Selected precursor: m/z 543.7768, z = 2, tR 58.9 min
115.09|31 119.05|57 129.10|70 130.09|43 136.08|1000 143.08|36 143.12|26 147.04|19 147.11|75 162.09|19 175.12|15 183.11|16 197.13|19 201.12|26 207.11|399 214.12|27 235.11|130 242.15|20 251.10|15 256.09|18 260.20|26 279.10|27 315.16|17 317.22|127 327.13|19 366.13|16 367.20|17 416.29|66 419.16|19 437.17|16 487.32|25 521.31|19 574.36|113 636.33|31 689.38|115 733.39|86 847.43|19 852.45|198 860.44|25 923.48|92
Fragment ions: y(1) 147.11, y(2) 260.20, y(3) 317.22, y(4) 416.29, y(5) 487.32, y(6) 574.36, y(7) 689.38, y(8) 852.45, y(9) 923.48, b(2) 235.11, y(1)-H2O 129.10, y(1)-NH3 130.09, a(2) 207.11, internal YD-CO 251.10, internal YD 279.10, internal SAVG 315.16, internal YDS 366.13, internal AYDS 437.17, imm. Y 136.08
First choice: YAYDSAVGLK
Certainty: 99%
Mods: none | Theoretical neutral mass: 1085.5393 Da | Mass error: -0.3 ppm | Observed mass: 1085.539 Da

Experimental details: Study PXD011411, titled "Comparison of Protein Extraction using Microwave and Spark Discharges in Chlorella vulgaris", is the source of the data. Species: Chlorella vulgaris. Sample conditions: material: whole cells; treatment: spark discharge; extract: pellet; time: directly processed. Proteins were cut into peptides with trypsin. Run on Q Exactive, fragmented with HCD.